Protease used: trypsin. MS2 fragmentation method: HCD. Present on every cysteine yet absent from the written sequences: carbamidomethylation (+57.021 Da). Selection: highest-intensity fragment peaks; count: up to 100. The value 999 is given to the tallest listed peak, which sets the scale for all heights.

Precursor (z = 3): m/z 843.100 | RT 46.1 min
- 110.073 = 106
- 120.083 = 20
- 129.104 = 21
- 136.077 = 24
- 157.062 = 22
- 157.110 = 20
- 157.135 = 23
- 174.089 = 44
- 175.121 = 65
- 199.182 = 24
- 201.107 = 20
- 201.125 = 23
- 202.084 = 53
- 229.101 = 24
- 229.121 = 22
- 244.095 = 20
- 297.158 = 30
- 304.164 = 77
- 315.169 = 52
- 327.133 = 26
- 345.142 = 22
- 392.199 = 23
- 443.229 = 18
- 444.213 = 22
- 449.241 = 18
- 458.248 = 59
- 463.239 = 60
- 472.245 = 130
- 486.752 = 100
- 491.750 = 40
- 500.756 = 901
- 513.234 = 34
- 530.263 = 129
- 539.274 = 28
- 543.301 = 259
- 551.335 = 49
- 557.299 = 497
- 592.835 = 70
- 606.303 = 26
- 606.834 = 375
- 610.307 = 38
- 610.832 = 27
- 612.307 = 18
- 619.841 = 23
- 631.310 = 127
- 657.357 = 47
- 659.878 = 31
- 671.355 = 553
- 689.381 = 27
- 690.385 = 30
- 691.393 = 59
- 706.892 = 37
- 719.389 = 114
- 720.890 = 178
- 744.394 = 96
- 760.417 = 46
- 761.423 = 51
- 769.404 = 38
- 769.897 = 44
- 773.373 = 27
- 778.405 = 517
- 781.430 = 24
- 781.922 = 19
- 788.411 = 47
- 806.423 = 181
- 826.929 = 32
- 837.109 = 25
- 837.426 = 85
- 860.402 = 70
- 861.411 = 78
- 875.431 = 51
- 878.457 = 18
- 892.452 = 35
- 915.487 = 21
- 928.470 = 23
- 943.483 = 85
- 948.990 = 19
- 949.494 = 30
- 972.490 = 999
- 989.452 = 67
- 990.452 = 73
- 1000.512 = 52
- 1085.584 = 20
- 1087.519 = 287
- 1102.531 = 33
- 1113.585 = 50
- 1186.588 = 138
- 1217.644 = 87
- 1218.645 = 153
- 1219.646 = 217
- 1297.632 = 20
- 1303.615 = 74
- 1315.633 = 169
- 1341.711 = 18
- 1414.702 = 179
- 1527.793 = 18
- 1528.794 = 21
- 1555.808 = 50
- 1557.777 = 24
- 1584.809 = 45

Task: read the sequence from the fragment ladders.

The neutral mass of the precursor (m/z 843.100, 3+) is 2526.278 Da.

Here is the y series, read from the C-terminus and starting from water plus a proton (19.018):
y1 175.121: +156.103 = R
y2 304.164: +129.043 = E
y4 530.263: +226.099 = a gap, perhaps E + P
y5 631.310: +101.047 = T
y6 744.394: +113.084 = L/I
y7 875.431: +131.037 = M
y8 972.490: +97.059 = P
y9 1087.519: +115.029 = D
y10 1186.588: +99.069 = V
y11 1315.633: +129.045 = E
y12 1414.702: +99.069 = V
y13 1527.793: +113.091 = L/I
y14 1584.809: +57.016 = G
The last y ion falls 942.48 short of MH+, which corresponds to residues not identified by this step

Take a proton (1.007) as the start and read the b series from the N-terminus:
b? 606.303: +605.296 = residues not identified by this step
b? 719.389: +113.086 = L/I
b? 806.423: +87.034 = S
b? 943.483: +137.060 = H
b? 1000.512: +57.029 = G
b? 1113.585: +113.073 = L/I
b? 1341.711: +228.126 = a gap, perhaps D + L/I, or E + V
b? 1555.808: +214.097 = a gap, perhaps D + V

From these steps alone: [605.296 Da]LSHGLVEVDPMLT[226.099 Da]ER. Any L could be I.

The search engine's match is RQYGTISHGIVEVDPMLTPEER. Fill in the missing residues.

Gap 605.296 -> RQYGT (605.292)
Gap 226.099 -> PE (226.095)
The whole peptide comes to 2526.254 Da, against 2526.278 measured.

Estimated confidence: 99%
Peak identities: {"y1": 175.121, "y2": 304.164, "y4": 530.263, "y5": 631.310, "y6": 744.394, "y7": 875.431, "y8": 972.490, "y8^2": 486.752, "y9": 1087.519, "y10": 1186.588, "y11": 1315.633, "y12": 1414.702, "y13": 1527.793, "y14": 1584.809, "b5": 606.303, "b6": 719.389, "b7": 806.423, "b8": 943.483, "b8^2": 472.245, "b9": 1000.512, "b9^2": 500.756, "b10": 1113.585, "b10^2": 557.299, "b11^2": 606.834, "b12": 1341.711, "b12^2": 671.355, "b13^2": 720.890, "b14": 1555.808, "b14^2": 778.405, "b15^2": 826.929, "b16^2": 892.452, "b17^2": 948.990, "y1-H2O": 157.110, "y4-NH3": 513.234, "y11-H2O": 1297.632, "b7-H2O": 788.411, "b8-H2O^2": 463.239, "b9-H2O^2": 491.750, "b14-H2O^2": 769.404, "b14-NH3^2": 769.897, "a6": 691.393, "a8": 915.487, "precursor-NH3^3": 837.426, "int(PM-CO)": 201.107, "int(IS)": 201.125, "int(PM)": 229.101, "int(VE)": 229.121, "Imm-H": 110.073, "Imm-Y": 136.077, "b17^2+i": 949.494, "y13+i": 1528.794}